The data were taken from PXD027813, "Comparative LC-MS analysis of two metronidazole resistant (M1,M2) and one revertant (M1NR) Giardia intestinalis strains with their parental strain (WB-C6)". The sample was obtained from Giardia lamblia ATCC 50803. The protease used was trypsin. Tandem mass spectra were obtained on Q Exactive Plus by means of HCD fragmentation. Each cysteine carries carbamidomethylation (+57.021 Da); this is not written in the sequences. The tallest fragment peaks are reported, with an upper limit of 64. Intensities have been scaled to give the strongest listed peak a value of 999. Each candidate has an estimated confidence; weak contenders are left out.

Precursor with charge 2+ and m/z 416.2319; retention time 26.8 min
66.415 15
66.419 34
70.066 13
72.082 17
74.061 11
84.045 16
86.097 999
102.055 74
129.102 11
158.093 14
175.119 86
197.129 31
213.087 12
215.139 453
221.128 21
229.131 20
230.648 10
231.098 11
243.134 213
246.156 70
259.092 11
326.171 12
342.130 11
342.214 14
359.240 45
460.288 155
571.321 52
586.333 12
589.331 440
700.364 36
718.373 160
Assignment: LEETLAR 99%
Mods: none
Monoisotopic mass: 830.4498 Da
Explained intensity: 94%
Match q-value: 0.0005
Measured neutral mass: 830.449 Da
Stretches of unproven order: none
Assignments:
| m/z | ion |
|---|---|
| 86.097 | immonium L/I |
| 215.139 | a2 |
| 589.331 | y5 |
| 243.134 | b2 |
| 718.373 | y6 |
| 460.288 | y4 |
| 175.119 | y1 |
| 102.055 | immonium E |
| 246.156 | y2 |
| 571.321 | y5-H2O |
| 359.240 | y3 |
| 700.364 | y6-H2O |
| 229.131 | y2-NH3 |
| 84.045 | immonium E-H2O |
| 158.093 | y1-NH3 |
| 342.214 | y3-NH3 |
| 213.087 | int(ET-H2O) |
| 74.061 | immonium T |
| 259.092 | int(EE) |
| 231.098 | int(ET) |
| 230.648 | y4^2 |